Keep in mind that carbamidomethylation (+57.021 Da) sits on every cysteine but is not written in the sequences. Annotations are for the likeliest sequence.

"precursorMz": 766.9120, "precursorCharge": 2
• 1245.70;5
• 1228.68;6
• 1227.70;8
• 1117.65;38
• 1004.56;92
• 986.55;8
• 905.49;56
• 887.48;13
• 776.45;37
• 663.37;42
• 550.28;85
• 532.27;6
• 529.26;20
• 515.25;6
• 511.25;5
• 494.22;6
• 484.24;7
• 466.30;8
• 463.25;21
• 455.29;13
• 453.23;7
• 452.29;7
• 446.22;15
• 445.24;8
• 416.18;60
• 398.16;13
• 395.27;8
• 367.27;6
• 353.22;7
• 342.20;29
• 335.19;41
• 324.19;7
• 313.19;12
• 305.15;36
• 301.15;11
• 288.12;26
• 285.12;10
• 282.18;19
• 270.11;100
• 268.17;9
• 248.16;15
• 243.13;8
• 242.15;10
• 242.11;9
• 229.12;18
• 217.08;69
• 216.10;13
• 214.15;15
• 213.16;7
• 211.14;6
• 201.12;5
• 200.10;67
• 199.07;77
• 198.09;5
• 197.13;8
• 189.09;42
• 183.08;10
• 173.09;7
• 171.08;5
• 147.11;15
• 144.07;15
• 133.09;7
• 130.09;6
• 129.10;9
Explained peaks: 270.11 is b(3)-18 | 1004.56 is y(9) | 550.28 is y(5) | 199.07 is b(2)-18 | 217.08 is b(2) | 200.10 is int AQ | 416.18 is b(4) | 905.49 is y(8) | 189.09 is a(2) | 663.37 is y(6) | 335.19 is y(3) | 1117.65 is y(10) | 776.45 is y(7) | 342.20 is int IVE | 288.12 is b(3) | 463.25 is y(4) | 529.26 is b(5) | 229.12 is int VE | 147.11 is y(1) | 248.16 is y(2) | 446.22 is y(4)-17 | 214.15 is int QI-28 | 455.29 is int IVEL | 216.10 is int SQ | 398.16 is b(4)-18 | 887.48 is y(8)-18 | 313.19 is int AQI | 301.15 is int TAQ | 242.15 is int QI | 129.10 is y(1)-18 | 986.55 is y(9)-18 | 1227.70 is y(11)-18 | 243.13 is int EL | 445.24 is y(4)-18 | 324.19 is int IVE-18 | 173.09 is int TA | 213.16 is int IV | 1228.68 is y(11)-17 | 130.09 is y(1)-17 | 532.27 is y(5)-18 | 1245.70 is y(11) | 511.25 is b(5)-18 | 198.09 is int SQ-18 | 201.12 is int LS
Putative IDs:
  DTAQIVELLSQSTK	0.99
Modifications: none; Elemental formula: C65H113N17O25; Calculated mass: 1531.8094 Da; Precursor mass error: +0.1 ppm; Matched intensity: 86%; Order not fixed by the main ion series: D1-T2

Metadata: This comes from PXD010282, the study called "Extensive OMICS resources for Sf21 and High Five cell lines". The study covers Spodoptera frugiperda and Trichoplusia ni. Conditions of this sample: strain: Sf21; material: cells; extract: tryptic peptides, high pH reversed-phase prefractionated; method: MaxQuant Andromeda peak list, HCD FTMS. The sample was digested using trypsin. Charge deconvolution was applied to those fragments whose charge was readable.